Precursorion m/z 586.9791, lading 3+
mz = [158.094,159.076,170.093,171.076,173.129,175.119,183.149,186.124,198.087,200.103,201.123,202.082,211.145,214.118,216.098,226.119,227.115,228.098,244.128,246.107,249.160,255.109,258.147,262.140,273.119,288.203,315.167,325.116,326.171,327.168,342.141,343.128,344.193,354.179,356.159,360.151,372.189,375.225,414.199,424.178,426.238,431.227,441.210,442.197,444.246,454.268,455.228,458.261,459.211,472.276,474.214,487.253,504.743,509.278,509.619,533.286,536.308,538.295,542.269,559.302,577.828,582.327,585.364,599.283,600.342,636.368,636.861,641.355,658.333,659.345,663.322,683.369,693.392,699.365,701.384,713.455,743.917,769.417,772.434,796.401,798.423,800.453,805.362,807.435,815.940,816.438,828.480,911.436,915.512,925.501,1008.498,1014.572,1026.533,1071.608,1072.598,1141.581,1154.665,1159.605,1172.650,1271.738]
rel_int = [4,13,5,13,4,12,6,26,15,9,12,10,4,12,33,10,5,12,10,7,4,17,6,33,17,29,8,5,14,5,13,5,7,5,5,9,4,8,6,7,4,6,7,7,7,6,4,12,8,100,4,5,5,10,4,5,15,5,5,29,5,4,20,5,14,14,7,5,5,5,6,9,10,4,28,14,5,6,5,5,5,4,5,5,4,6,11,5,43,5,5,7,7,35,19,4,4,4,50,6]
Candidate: GASGTNVTGVSDKLPLDK (0.99)
Calculated monoisotopic mass: 1757.9159 Da
Precursor mass error: -0.3 ppm
Observed mass: 1757.915 Da
Cleavage: one end was not made by the enzyme
Peak identities:
y4: 472.276
y11: 1172.650
y8: 915.512
y10: 1071.608
y2: 262.140
b3: 216.098
NV-CO internal: 186.124
y5: 585.364
b4: 273.119
b4-H2O: 255.109
y10^2: 536.308
b3-H2O: 198.087
PLD internal: 326.171
y6: 713.455
y12^2: 636.368
AS internal: 159.076
NV internal: 214.118
y8^2: 458.261
VT internal: 201.123
SGT-H2O internal: 228.098
y7: 828.480
y13^2: 693.392
y2-H2O: 244.128
SGTN internal: 360.151
y3: 375.225
TNV internal: 315.167
SGT internal: 246.107
y9: 1014.572
SDKL internal: 444.246
y12: 1271.738
y4-H2O: 454.268
LP-CO internal: 183.149
y16^2 13C: 816.438
VTG internal: 258.147
y11-H2O^2: 577.828
y14^2: 743.917
b5-H2O: 356.159
y15^2: 772.434
y16-NH3^2: 807.435
VT-CO internal: 173.129
y16^2: 815.940
GTNV internal: 372.189
LP internal: 211.145

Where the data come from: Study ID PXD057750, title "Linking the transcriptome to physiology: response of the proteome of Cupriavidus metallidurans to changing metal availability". The sample analysed here came from Cupriavidus metallidurans CH34. Experimental condition: medium: Tris-buffered mineral salt medium with sodium gluconate. Proteins were cut into peptides with trypsin. Instrument: Orbitrap Exploris 480; fragmentation: HCD.